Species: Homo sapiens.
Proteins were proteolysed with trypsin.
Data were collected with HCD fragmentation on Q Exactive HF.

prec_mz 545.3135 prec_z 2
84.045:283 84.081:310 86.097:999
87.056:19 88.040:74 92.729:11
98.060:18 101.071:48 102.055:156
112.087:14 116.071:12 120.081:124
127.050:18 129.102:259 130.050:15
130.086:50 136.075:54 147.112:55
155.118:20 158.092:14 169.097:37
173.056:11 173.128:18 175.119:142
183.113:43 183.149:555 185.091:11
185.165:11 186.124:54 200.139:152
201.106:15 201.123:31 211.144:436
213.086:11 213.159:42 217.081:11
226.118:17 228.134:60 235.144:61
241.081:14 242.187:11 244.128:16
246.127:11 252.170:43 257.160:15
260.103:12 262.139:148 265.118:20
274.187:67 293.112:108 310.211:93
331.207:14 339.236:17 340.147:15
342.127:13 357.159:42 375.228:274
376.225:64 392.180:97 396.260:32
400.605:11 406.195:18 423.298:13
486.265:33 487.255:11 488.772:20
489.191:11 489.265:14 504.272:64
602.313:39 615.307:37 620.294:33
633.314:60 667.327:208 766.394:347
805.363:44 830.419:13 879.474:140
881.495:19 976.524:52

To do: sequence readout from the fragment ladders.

The precursor sits at m/z 545.3135 with charge 2+, so the neutral mass is 1088.612 Da.

y ions read from the C-terminal end; the starting point is water plus a proton (19.018):
y1 147.112: +128.094 = K
y2 262.139: +115.027 = D
y3 375.228: +113.089 = L/I
y4 504.272: +129.044 = E
y5 667.327: +163.055 = Y
y6 766.394: +99.067 = V
y7 879.474: +113.080 = L/I
y8 976.524: +97.050 = P
Whole peptide (MH+) minus the last y ion: 113.10 = L/I

From a start of one proton (1.007), the b ions read from the N-terminal end:
b2 211.144: +210.137 = tentatively L/I + P, order unknown
b4 423.298: +212.154 = tentatively L/I + V, order unknown

The sequence assigned to this spectrum is IPIVYELDK, and its computed mass is 1088.612 Da. Caveat: nothing in these steps tells L from I.

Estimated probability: 99%
Peak identities:
imm. E-H2O	84.045
imm. K-NH3	84.081
imm. L/I	86.097
imm. D	88.040
imm. E	102.055
y1-H2O	129.102
y1-NH3	130.086
imm. Y	136.075
y1	147.112
a2	183.149
internal-IV-CO	185.165
b2	211.144
internal-IV	213.159
y2-H2O	244.128
y2	262.139
internal-YE-CO	265.118
internal-YE	293.112
internal-PIV	310.211
y3	375.228
internal-IVY	376.225
internal-VYE	392.180
internal-YEL	406.195
b4	423.298
y4-H2O	486.265
y8++	488.772
y4	504.272
internal-PIVYE	602.313
y5	667.327
y6	766.394
y7	879.474
y8	976.524